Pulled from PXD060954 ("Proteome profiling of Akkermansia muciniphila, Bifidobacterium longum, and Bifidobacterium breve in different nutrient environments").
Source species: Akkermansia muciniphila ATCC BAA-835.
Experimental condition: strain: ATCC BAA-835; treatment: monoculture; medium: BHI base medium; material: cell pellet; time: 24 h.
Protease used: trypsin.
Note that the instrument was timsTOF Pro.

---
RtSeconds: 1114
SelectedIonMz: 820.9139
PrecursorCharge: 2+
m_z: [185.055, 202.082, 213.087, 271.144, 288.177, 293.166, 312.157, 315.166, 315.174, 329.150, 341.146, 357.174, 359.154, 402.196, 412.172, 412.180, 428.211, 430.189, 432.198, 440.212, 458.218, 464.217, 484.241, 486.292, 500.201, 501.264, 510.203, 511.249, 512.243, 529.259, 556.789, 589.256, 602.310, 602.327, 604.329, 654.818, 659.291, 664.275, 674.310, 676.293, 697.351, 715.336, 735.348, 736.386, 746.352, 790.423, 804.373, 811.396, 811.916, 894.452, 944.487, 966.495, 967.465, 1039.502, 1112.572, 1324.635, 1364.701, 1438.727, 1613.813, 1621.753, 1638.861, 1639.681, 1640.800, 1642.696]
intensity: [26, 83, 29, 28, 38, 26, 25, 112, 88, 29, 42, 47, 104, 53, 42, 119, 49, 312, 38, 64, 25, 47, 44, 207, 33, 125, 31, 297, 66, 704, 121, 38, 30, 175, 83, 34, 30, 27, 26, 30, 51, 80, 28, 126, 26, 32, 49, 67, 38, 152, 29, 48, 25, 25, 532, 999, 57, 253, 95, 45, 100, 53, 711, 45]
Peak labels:
y5	602.327
y9	944.487
y11 +PA	1112.572
y11(2+)	556.789
b4	359.154
b5 +A	430.189
b6 +V	529.259
b8 +PA	697.351
b12	1039.502
b4-H2O	341.146
b5-H2O	412.180
b6-H2O	511.249
a5	402.196
a6	501.264
precursor-H2O(2+)	811.916
int. ADAV	357.174
Putative peptide: TAADAVPAGDGIPNLMK
Estimated probability: 65%
Lower-ranked matches: something else [35%]